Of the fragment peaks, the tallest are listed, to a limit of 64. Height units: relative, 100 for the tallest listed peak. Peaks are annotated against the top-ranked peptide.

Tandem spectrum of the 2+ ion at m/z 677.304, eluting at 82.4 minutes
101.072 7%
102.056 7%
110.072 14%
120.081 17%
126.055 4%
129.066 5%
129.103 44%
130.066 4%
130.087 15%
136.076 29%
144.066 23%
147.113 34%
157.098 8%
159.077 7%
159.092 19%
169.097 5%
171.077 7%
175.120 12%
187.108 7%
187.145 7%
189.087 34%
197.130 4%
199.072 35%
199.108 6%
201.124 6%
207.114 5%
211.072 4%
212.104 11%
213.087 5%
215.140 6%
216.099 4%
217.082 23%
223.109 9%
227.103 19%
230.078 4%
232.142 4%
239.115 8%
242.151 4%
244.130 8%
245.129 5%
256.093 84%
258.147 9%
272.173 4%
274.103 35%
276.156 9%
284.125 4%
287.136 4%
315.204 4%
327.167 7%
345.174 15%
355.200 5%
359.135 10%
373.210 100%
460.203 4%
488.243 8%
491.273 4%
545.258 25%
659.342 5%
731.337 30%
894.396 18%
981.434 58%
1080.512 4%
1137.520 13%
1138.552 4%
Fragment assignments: [(147.113, "y1 +K"), (276.156, "y2 +E"), (373.210, "y3 +P"), (545.258, "y5 +GD"), (731.337, "y6 +W"), (894.396, "y7 +Y"), (981.434, "y8 +S"), (1080.512, "y9 +V"), (1137.520, "y10 +G"), (217.082, "b2 +DT"), (274.103, "b3 +G"), (460.203, "b5 +VS"), (129.103, "y1-H2O"), (130.087, "y1-NH3"), (258.147, "y2-H2O"), (355.200, "y3-H2O"), (199.072, "b2-H2O"), (256.093, "b3-H2O"), (189.087, "a2"), (157.098, "GV internal"), (159.077, "TG internal"), (169.097, "VS-H2O internal"), (187.108, "VS internal"), (199.108, "PE-CO internal"), (213.087, "DP internal"), (227.103, "PE internal"), (244.130, "GVS internal"), (359.135, "WGD internal"), (102.056, "E immonium"), (136.076, "Y immonium"), (159.092, "W immonium")]
Proposed sequence: DTGVSYWGDPEK, probability 99%
Modified residues: none
Explained intensity: 75%
Bonds covered: 9 of 11
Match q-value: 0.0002
Source protein: ALG-1 INteracting protein (ain-1, Q17740)
Location: 372-383

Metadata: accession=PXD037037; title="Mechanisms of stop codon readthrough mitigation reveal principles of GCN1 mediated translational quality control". Species listed for the study: Caenorhabditis elegans and Homo sapiens. Cleavage enzyme: trypsin. These are HCD spectra acquired on Q Exactive HF.